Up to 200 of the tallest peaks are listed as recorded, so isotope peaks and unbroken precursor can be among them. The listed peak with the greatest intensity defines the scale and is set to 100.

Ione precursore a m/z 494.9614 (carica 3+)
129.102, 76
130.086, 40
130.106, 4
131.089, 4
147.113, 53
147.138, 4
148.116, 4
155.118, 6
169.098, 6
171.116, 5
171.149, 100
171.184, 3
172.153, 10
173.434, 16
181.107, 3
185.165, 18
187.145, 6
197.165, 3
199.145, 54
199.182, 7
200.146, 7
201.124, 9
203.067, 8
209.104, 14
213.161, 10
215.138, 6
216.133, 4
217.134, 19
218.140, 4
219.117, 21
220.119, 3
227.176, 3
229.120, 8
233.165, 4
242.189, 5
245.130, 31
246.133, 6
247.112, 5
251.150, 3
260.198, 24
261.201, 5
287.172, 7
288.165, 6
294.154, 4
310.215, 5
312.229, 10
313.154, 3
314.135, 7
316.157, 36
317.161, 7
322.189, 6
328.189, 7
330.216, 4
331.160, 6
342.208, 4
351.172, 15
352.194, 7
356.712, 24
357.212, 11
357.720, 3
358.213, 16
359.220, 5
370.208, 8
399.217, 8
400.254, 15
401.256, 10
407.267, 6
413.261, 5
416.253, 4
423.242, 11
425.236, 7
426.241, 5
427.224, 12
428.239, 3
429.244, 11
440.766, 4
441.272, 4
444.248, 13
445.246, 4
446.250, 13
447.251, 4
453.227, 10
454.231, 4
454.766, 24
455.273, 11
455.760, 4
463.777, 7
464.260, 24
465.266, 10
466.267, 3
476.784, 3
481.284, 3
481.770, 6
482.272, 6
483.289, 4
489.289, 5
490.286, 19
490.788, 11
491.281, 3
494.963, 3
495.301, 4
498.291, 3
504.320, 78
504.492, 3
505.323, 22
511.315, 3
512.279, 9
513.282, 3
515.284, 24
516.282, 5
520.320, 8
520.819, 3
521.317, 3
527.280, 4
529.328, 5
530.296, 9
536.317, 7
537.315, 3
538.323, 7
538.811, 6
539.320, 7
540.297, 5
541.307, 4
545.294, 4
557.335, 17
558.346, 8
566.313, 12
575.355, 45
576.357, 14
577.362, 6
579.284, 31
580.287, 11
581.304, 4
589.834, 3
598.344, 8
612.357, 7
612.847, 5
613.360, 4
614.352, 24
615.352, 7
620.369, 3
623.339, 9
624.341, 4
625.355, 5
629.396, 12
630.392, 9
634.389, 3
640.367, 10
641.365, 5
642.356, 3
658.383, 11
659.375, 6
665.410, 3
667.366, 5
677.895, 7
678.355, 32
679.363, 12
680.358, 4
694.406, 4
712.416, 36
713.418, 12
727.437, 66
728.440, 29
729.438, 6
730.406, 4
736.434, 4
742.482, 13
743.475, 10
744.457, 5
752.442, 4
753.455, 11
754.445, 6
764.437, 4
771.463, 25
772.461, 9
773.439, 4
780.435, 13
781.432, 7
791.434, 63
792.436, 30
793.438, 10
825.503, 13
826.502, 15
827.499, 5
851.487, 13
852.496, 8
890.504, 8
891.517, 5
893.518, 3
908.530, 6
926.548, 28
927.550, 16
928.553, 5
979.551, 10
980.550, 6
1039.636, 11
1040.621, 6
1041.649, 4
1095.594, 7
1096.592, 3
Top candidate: KSDIITLHAPFIK
Reliability: 0.99
Elemental formula: C70H115N17O18 | Calculated mass: 1481.8606 Da | Precursor error: +1.2 ppm | Intensity explained: 40% | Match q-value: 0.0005 | Protein match: 4-phosphoerythronate dehydrogenase (pdxB, D5RE86) | Residues: 200-212 | Neutral mass: 1481.862 Da
Labelled peaks: 147.113 is y_1 | 260.198 is y_2 | 407.267 is y_3 | 504.320 is y_4 | 575.355 is y_5 | 712.416 is y_6 | 356.712 is y_6^2 | 825.503 is y_7 | 926.548 is y_8 | 463.777 is y_8^2 | 1039.636 is y_9 | 520.320 is y_9^2 | 677.895 is y_12^2 | 216.133 is b_2 | 331.160 is b_3 | 444.248 is b_4 | 557.335 is b_5 | 658.383 is b_6 | 771.463 is b_7 | 908.530 is b_8 | 454.766 is b_8^2 | 979.551 is b_9 | 490.286 is b_9^2 | 538.811 is b_10^2 | 129.102 is y_1-H2O | 130.086 is y_1-NH3 | 242.189 is y_2-H2O | 511.315 is y_9-H2O^2 | 313.154 is b_3-H2O | 314.135 is b_3-NH3 | 427.224 is b_4-NH3 | 640.367 is b_6-H2O | 753.455 is b_7-H2O | 754.445 is b_7-NH3 | 890.504 is b_8-H2O | 446.250 is b_8-NH3^2 | 481.284 is b_9-H2O^2 | 481.770 is b_9-NH3^2 | 530.296 is b_10-NH3^2 | 416.253 is a_4 | 489.289 is precursor-NH3^3 | 494.963 is precursor^3 | 322.189 is int(LHA) | 358.213 is int(PFI) | 453.227 is int(HAPF) | 130.106 is y_1-H2O iso1 | 131.089 is y_1-NH3 iso1 | 148.116 is y_1 iso1 | 261.201 is y_2 iso1 | 357.212 is y_6^2 iso1 | 359.220 is int(PFI) iso1 | 454.231 is int(HAPF) iso1 | 482.272 is b_9-NH3^2 iso1 | 490.788 is b_9^2 iso1 | 495.301 is precursor^3 iso1 | 505.323 is y_4 iso1 | 520.819 is y_9^2 iso1 | 521.317 is y_9^2 iso2 | 576.357 is y_5 iso1 | 577.362 is y_5 iso2 | 641.365 is b_6-H2O iso1 | 713.418 is y_6 iso1 | 772.461 is b_7 iso1 | 927.550 is y_8 iso1 | 928.553 is y_8 iso2 | 980.550 is b_9 iso1
Probable second peptide in the scan: VVLVDLGM[Oxidation]K, 2+, precursor 495.29. Ions: 199.145 is b_2 | 312.229 is b_3 | 351.172 is y_3 | 579.284 is y_5 | 678.355 is y_6 | 791.434 is y_7

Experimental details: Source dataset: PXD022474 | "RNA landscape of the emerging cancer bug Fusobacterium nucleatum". Sample origin: Fusobacterium nucleatum subsp. nucleatum ATCC 23726. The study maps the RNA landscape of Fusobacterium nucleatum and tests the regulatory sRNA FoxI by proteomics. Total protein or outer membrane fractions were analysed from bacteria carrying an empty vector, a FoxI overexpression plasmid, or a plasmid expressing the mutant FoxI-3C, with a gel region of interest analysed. Recorded for this sample: strain: ATCC 23726. Peptides were produced with trypsin as the protease. Instrument = Orbitrap Fusion; fragmentation = HCD.